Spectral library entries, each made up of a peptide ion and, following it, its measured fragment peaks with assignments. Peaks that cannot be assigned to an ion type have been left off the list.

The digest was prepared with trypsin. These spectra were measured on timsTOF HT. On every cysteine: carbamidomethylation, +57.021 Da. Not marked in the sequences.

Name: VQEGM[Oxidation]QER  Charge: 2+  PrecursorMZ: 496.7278
pic 287.139 intensité 7 = y2-NH3
pic 304.159 intensité 6 = y2
pic 329.182 intensité 6 = a3
pic 357.177 intensité 6 = b3
pic 572.282 intensité 13 = y5-CH4SO
pic 636.286 intensité 7 = y5
pic 765.319 intensité 100 = y6
pic 875.371 intensité 40 = y7-H2O
pic 876.352 intensité 6 = y7-NH3
pic 893.380 intensité 6 = y7
Estimated confidence: very likely, 95%

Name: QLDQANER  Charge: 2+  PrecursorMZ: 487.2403
pic 242.149 intensité 2 = b2
pic 304.161 intensité 4 = y2
pic 339.170 intensité 4 = b3-H2O
pic 340.152 intensité 7 = b3-NH3
pic 357.176 intensité 4 = b3
pic 366.666 intensité 4 = y6++
pic 401.178 intensité 4 = y3-NH3
pic 418.204 intensité 16 = y3
pic 429.174 intensité 3 = internal DQAN
pic 468.206 intensité 8 = b4-NH3
pic 472.213 intensité 3 = y4-NH3
pic 489.242 intensité 38 = y4
pic 539.244 intensité 5 = b5-NH3
pic 600.275 intensité 17 = y5-NH3
pic 617.299 intensité 27 = y5
pic 715.305 intensité 16 = y6-NH3
pic 732.326 intensité 100 = y6
pic 781.355 intensité 2 = b7-H2O
pic 845.412 intensité 17 = y7
Estimated confidence: near certain, 99%

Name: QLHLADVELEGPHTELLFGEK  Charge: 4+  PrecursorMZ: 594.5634
pic 437.217 intensité 7 = internal HLAD
pic 480.252 intensité 20 = y4
pic 546.301 intensité 10 = b5-NH3
pic 563.334 intensité 11 = b5
pic 577.312 intensité 100 = y10-NH3++
pic 585.809 intensité 20 = y10++
pic 605.813 intensité 8 = y11-NH3++
pic 660.344 intensité 11 = b6-H2O
pic 661.333 intensité 42 = b6-NH3
pic 669.841 intensité 20 = y12-H2O++
pic 678.367 intensité 19 = b6
pic 726.378 intensité 12 = y13-H2O++
pic 777.434 intensité 36 = b7
pic 791.404 intensité 13 = y14-NH3++
pic 888.444 intensité 17 = b8-H2O
pic 936.503 intensité 11 = y8
pic 1227.653 intensité 34 = y11
pic 1356.694 intensité 75 = y12
pic 1469.766 intensité 69 = y13
pic 1580.803 intensité 33 = y14-H2O
pic 1598.811 intensité 51 = y14
pic 1669.815 intensité 10 = b15
Estimated confidence: near certain, 99%

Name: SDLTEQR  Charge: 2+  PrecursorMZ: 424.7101
pic 286.153 intensité 3 = y2-NH3
pic 303.176 intensité 2 = y2
pic 316.150 intensité 4 = b3
pic 414.210 intensité 2 = y3-H2O
pic 432.222 intensité 32 = y3
pic 516.245 intensité 2 = y4-NH3
pic 533.269 intensité 100 = y4
pic 628.344 intensité 5 = y5-H2O
pic 646.354 intensité 57 = y5
pic 743.368 intensité 3 = y6-H2O
pic 761.380 intensité 19 = y6
Estimated confidence: near certain, 99%

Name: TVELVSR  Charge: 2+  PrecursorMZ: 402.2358
pic 243.135 intensité 1 = internal EL
pic 245.124 intensité 2 = y2-NH3
pic 330.170 intensité 1 = b3
pic 361.225 intensité 5 = y3
pic 457.278 intensité 1 = y4-NH3
pic 474.302 intensité 20 = y4
pic 585.334 intensité 7 = y5-H2O
pic 586.328 intensité 2 = y5-NH3
pic 603.346 intensité 100 = y5
pic 702.420 intensité 8 = y6
Estimated confidence: near certain, 98%